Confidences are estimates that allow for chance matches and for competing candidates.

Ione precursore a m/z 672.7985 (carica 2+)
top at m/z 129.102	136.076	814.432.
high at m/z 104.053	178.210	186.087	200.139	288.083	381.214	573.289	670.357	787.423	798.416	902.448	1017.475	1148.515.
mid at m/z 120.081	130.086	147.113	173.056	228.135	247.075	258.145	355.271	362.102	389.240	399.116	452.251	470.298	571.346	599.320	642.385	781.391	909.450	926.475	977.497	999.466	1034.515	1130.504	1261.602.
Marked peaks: 147.11 is y1, 381.21 is y3, 452.25 is y4, 599.32 is y5, 670.36 is y6, 798.42 is y7, 926.48 is y8, 173.06 is b2, 288.08 is b3, 129.10 is y1-H2O, 130.09 is y1-NH3, 781.39 is y7-NH3, 909.45 is y8-NH3, 104.05 is imm M, 120.08 is imm F
Interpretation: N(deam)GDMQQAFASFK
Probability correct: 0.99
Elemental formula: C58H85N15O20S
Calculated monoisotopic mass: 1343.5816 Da
Mass error: +0.6 ppm
Bonds covered: 9 of 11
Stretches of unproven order: N1-G2, S10-F11

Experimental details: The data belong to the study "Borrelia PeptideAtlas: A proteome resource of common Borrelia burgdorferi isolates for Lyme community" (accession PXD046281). The sample was obtained from Borreliella burgdorferi. Experimental condition: run type: fraction series; strain: B31-5A4; extract: total proteome, high pH reversed-phase fractionation; fraction: fraction 14.